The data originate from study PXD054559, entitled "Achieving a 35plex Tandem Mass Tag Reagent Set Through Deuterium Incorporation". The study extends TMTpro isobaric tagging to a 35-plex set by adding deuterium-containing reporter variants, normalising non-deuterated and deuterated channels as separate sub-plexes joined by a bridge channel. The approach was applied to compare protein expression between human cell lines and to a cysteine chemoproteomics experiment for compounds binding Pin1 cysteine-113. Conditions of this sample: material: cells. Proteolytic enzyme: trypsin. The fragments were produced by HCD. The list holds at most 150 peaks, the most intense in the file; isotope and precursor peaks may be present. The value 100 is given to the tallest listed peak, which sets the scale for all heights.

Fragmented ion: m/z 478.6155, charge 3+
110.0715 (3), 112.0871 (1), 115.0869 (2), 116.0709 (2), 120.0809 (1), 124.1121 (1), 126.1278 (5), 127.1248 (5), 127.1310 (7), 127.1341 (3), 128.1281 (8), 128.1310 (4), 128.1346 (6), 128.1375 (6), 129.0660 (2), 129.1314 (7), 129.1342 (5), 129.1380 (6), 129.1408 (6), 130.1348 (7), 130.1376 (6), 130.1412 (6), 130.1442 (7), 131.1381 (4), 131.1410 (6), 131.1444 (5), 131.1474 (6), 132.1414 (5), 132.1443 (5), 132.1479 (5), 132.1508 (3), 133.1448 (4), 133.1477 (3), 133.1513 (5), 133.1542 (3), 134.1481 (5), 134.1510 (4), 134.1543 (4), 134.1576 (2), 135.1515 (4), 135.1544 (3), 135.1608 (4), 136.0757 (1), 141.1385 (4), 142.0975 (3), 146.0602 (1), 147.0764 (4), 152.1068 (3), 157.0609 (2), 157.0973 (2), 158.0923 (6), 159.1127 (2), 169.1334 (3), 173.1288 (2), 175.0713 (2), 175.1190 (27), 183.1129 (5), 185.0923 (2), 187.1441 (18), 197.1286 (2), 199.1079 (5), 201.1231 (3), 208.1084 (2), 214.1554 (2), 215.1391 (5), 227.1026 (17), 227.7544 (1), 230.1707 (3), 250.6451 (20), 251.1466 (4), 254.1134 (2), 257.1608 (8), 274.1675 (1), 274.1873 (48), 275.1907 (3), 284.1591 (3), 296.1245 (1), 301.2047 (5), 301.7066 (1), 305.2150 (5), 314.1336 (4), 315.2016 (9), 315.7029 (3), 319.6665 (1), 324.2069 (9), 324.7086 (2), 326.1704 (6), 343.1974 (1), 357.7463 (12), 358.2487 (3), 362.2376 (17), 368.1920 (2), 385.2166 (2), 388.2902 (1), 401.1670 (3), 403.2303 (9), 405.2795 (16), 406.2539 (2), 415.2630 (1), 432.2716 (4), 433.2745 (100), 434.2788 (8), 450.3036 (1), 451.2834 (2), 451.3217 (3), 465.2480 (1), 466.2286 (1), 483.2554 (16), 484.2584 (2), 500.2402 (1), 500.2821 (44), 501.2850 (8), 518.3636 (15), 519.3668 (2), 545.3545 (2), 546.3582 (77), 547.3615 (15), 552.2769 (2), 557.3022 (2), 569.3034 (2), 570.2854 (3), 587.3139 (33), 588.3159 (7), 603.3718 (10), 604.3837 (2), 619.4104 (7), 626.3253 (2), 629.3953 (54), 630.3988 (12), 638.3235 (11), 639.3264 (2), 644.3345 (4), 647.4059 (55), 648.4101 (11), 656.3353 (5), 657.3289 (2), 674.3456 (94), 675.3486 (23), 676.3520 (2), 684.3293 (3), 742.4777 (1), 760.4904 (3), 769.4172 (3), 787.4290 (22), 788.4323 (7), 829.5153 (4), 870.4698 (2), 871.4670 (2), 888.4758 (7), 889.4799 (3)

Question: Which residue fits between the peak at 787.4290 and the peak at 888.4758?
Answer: The distance between the peaks is 101.0468, which fits the residue mass of threonine (T), 101.0477.

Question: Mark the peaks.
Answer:
- y1 +R, 175.1190
- y2 +V, 274.1873
- y3 +E, 403.2303
- y4 +P, 500.2821
- y4++, 250.6451
- y5 +S, 587.3139
- y6 +S, 674.3456
- y7 +L, 787.4290
- y8 +T, 888.4758
- b1 +[TMTpro]-G, 362.2376
- b2 +A, 433.2745
- b3 +L, 546.3582
- b4 +T, 647.4059
- b5 +L, 760.4904
- y1-NH3, 158.0923
- y2-NH3, 257.1608
- y3-H2O, 385.2166
- y4-NH3, 483.2554
- y5-H2O, 569.3034
- y5-NH3, 570.2854
- y6-H2O, 656.3353
- y6-NH3, 657.3289
- y7-H2O, 769.4172
- y8-H2O, 870.4698
- b2-H2O, 415.2630
- b4-H2O, 629.3953
- b5-H2O, 742.4777
- b6-H2O, 829.5153
- a2, 405.2795
- a3, 518.3636
- a4, 619.4104
- int SS-CO, 147.0764
- int SS-H2O, 157.0609
- int SP-CO, 157.0973
- int LS-CO, 173.1288
- int SS, 175.0713
- int LS-H2O, 183.1129
- int SP, 185.0923
- int LT-CO, 187.1441
- int LT-H2O, 197.1286
- int PE-CO, 199.1079
- int LS, 201.1231
- int LT, 215.1391
- int PE, 227.1026
- int SPE-H2O, 296.1245
- int SPE, 314.1336
- int PEV, 326.1704
- int SSPE, 401.1670
- imm. R-NH3, 112.0871
- intact tag, 305.2150
- reporter ion, 126.1278
- reporter ion, 127.1248
- reporter ion, 127.1310
- reporter ion, 127.1341
- reporter ion, 128.1281
- reporter ion, 128.1310
- reporter ion, 128.1346
- reporter ion, 128.1375
- reporter ion, 129.1314
- reporter ion, 129.1342
- reporter ion, 129.1380
- reporter ion, 129.1408
- reporter ion, 130.1348
- reporter ion, 130.1376
- reporter ion, 130.1412
- reporter ion, 130.1442
- reporter ion, 131.1381
- reporter ion, 131.1410
- reporter ion, 131.1444
- reporter ion, 131.1474
- reporter ion, 132.1414
- reporter ion, 132.1443
- reporter ion, 132.1479
- reporter ion, 132.1508
- reporter ion, 133.1448
- reporter ion, 133.1477
- reporter ion, 133.1513
- reporter ion, 133.1542
- reporter ion, 134.1481
- reporter ion, 134.1510
- reporter ion, 134.1543
- reporter ion, 134.1576
- reporter ion, 135.1515
- reporter ion, 135.1544
- reporter ion, 135.1608
- y4++ isotope, 251.1466
- y2 isotope, 275.1907
- b2 isotope, 434.2788
- y4-NH3 isotope, 484.2584
- y4 isotope, 501.2850
- a3 isotope, 519.3668
- b3 isotope, 547.3615
- y5 isotope, 588.3159
- b4-H2O isotope, 630.3988
- b4 isotope, 648.4101
- y6 isotope, 675.3486
- y6 2nd isotope, 676.3520
- y7 isotope, 788.4323
- y8-H2O isotope, 871.4670
- y8 isotope, 889.4799

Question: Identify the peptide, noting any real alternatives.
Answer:
1. [TMTpro]-GALTLSSPEVR [99%]

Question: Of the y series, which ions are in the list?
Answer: y1, y2, y3, y4, y5, y6, y7 and y8.